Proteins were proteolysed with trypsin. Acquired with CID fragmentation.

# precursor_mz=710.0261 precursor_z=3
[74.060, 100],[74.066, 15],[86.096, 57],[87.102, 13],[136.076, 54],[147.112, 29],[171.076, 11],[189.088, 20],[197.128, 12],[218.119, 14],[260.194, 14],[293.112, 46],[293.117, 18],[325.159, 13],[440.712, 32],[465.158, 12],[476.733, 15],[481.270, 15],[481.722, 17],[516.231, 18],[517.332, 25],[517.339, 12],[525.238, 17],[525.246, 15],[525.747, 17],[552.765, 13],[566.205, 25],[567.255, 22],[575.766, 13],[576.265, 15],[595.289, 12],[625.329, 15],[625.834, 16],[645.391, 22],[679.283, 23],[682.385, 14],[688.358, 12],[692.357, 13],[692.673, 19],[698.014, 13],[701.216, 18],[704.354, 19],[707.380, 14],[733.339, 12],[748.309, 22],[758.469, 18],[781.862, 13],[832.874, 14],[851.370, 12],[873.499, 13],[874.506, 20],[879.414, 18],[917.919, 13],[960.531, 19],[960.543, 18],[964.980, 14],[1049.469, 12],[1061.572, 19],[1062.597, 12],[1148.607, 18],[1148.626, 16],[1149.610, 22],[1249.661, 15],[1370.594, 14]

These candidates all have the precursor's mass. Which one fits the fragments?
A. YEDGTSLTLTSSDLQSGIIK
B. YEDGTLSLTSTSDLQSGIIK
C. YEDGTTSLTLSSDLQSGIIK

Answer: B
Ion types: b and y; matched: 13 for A, 18 for B and 12 for C.

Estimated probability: 99%
Peak assignments: y1++ = 74.060; immonium L/I = 86.096; immonium Y = 136.076; y1+ = 147.112; y2+ = 260.194; b2+ = 293.112; b4+ = 465.158; y5+ = 517.332; b5+ = 566.205; y12++ = 625.329; y12++ M+1 = 625.834; y6+ = 645.391; b6+ = 679.283; parent-NH3+++ = 704.354; b7-H2O+ = 748.309; y7+ = 758.469; y8+ = 873.499; b8+ = 879.414; y9+ = 960.531; b10-H2O+ = 1049.469; y10+ = 1061.572; y11+ = 1148.607; y11+ M+1 = 1149.610; y12+ = 1249.661; b13+ = 1370.594